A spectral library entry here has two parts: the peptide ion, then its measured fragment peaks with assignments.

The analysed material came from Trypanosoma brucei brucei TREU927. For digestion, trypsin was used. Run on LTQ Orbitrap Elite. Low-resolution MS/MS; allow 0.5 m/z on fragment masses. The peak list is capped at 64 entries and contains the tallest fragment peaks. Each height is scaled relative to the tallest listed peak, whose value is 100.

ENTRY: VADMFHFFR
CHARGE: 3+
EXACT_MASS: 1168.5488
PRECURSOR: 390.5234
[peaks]
[143.1,6] = a2
[171.0,12] = b2
[172.1,1]
[175.1,3] = y1
[294.4,2]
[351.4,2]
[372.2,2]
[373.3,1]
[377.4,2] = y5^2
[382.0,2]
[442.9,8] = y6^2
[469.4,2]
[500.4,100] = y7^2
[501.3,7]
[527.0,1]
[535.9,79] = y8^2
[536.8,9]
[606.4,1] = y4
Confidence in the match: 0.99